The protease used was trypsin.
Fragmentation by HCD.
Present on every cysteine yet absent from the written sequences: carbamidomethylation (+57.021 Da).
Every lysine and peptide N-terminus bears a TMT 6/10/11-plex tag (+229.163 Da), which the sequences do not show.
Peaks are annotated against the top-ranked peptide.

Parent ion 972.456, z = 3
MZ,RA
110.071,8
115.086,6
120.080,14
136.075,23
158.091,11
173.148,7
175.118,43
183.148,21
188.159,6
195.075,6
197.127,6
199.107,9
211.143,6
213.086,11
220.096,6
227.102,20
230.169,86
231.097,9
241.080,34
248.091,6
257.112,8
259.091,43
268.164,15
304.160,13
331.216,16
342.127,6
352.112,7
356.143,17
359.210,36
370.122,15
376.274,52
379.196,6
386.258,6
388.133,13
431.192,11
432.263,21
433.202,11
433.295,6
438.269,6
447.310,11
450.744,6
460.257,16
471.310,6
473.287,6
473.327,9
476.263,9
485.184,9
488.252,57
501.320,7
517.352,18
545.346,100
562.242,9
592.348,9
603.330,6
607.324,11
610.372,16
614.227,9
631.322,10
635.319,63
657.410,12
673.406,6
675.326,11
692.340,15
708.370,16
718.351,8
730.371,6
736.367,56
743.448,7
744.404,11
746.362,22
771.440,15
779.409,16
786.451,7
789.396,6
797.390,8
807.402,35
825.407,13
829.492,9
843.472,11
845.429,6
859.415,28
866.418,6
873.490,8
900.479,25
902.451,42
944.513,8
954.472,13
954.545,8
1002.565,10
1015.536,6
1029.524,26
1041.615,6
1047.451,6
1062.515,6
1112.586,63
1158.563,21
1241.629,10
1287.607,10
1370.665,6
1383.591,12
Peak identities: 175.118 (y1) | 304.160 (y2) | 433.202 (y3) | 562.242 (y4) | 675.326 (y5) | 746.362 (y6) | 845.429 (y7) | 902.451 (y8) | 1015.536 (y9) | 1112.586 (y10) | 1241.629 (y11) | 1370.665 (y12) | 331.216 (b1) | 432.263 (b2) | 545.346 (b3) | 771.440 (b5) | 900.479 (b6) | 1029.524 (b7) | 1158.563 (b8) | 1287.607 (b9) | 158.091 (y1-NH3) | 517.352 (a3) | 743.448 (a5) | 268.164 (int PIG) | 356.143 (int PEE) | 370.122 (int EEE-H2O) | 388.133 (int EEE) | 438.269 (int PIGVA) | 485.184 (int PEEE) | 614.227 (int PEEEE) | 230.169 (intact tag)
Matches: {"TTIPEEEEEEEEEPIGVAIEEER": "confident"}
Modifications: only the fixed ones
Monoisotopic mass: 2914.3658 Da
Cleavages seen: 20 of 22
Order not shown by the fragments: P4-E5